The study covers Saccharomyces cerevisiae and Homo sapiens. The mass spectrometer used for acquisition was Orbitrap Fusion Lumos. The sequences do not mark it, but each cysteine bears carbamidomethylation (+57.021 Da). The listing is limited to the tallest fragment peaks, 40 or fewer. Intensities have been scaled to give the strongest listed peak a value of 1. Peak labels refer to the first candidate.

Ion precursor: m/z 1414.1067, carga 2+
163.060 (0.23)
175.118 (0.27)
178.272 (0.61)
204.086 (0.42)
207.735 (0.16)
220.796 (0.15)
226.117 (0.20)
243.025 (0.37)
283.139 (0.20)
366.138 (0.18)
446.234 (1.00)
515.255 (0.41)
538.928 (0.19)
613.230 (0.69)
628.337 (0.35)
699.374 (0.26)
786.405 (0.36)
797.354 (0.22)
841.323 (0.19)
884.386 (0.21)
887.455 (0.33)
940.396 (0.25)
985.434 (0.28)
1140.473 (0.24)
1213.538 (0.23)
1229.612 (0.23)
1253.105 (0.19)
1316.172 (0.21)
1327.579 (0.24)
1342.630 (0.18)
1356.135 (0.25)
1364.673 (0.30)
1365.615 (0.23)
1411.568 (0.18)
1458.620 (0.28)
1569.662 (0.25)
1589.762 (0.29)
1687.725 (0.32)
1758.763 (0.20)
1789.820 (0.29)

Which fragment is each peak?
175.118 y1 +R | 446.234 y4 +PSS | 613.230 y5 +S[Phospho] | 797.354 y7 +AI | 884.386 y8 +S | 985.434 y9 +T | 1213.538 y11 +DL | 1327.579 y12 +N | 1458.620 y13 +M | 1687.725 y15 +TQ | 1758.763 y16 +A | 841.323 b8 | 940.396 b9 +V | 1140.473 b11 +EA | 515.255 y5-98 | 628.337 y6-98 | 699.374 y7-98 | 786.405 y8-98 | 887.455 y9-98 | 1229.612 y12-98 | 1569.662 y14-17 | 1589.762 y15-98 | 1789.820 y17-98 | 226.117 internal PQ | 283.139 internal QGP

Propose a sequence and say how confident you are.
ADQGPQDEVEATQMNDLTSAIS[Phospho]PSSR
ID confidence: highly likely

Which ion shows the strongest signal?
What appears at m/z 446.234 is y4, namely the last 4 residues (PSSR), charge 1+.

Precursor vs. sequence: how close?
Calc. m/z 1414.1080, error -0.9 ppm.

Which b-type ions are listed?
b8, b9 and b11.